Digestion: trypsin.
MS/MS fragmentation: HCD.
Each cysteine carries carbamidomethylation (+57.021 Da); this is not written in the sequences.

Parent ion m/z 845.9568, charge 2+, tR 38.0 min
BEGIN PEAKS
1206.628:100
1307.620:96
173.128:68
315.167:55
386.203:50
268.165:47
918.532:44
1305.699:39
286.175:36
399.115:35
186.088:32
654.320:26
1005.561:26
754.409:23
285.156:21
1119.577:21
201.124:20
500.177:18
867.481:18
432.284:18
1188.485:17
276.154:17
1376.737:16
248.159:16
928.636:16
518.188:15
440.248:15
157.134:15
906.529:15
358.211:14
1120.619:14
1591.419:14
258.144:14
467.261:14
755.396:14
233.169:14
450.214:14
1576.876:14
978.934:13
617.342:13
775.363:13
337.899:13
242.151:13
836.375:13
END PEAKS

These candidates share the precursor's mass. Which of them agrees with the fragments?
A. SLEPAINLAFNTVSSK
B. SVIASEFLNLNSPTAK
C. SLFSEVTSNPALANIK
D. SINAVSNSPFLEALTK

SINAVSNSPFLEALTK, option D.

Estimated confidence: 99%
Assigned peaks:
a2: 173.128
NA internal: 186.088
b2: 201.124
y2: 248.159
AVS internal: 258.144
ALT-H2O internal: 268.165
NAV internal: 285.156
ALT internal: 286.175
b3: 315.167
a4: 358.211
b4: 386.203
y4: 432.284
b5-H2O: 467.261
y8: 918.532
y9: 1005.561
y11: 1206.628
y12: 1305.699
y13: 1376.737